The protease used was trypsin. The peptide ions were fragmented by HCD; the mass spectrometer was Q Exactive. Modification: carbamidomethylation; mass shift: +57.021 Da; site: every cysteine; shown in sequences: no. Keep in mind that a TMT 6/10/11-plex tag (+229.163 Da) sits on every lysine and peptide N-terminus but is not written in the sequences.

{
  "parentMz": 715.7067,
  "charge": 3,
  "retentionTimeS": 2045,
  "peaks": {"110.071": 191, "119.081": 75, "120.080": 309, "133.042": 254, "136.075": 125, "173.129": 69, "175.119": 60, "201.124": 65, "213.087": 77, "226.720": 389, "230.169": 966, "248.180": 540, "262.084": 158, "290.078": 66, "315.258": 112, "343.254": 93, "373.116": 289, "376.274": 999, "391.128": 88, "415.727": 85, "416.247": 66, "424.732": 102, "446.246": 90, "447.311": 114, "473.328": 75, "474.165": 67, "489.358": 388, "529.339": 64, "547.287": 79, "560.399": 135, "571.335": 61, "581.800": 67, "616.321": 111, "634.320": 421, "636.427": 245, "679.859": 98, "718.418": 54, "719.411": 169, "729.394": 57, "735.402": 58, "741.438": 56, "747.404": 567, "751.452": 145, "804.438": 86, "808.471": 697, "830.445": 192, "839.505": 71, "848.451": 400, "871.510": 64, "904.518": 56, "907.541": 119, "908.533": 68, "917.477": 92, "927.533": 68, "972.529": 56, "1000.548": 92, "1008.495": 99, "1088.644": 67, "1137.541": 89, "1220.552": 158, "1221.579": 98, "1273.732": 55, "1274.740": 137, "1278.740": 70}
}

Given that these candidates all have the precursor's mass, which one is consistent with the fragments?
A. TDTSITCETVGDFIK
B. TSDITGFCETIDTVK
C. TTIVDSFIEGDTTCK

Choose A, TDTSITCETVGDFIK.

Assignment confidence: 99%
Peak annotations: 120.080 (imm F) | 133.042 (imm C(cam)) | 173.129 (int. SI-CO) | 201.124 (int. SI) | 230.169 (intact tag) | 262.084 (int. TC) | 290.078 (int. CE) | 373.116 (int. TCE-H2O) | 376.274 (y1) | 391.128 (int. TCE) | 446.246 (b2) | 489.358 (y2) | 547.287 (b3) | 634.320 (b4) | 636.427 (y3) | 719.411 (a5) | 729.394 (b5-H2O) | 747.404 (b5) | 751.452 (y4) | 808.471 (y5) | 830.445 (b6-H2O) | 848.451 (b6) | 907.541 (y6) | 908.533 (y6 isotope) | 1008.495 (b7) | 1137.541 (b8) | 1220.552 (b9-H2O)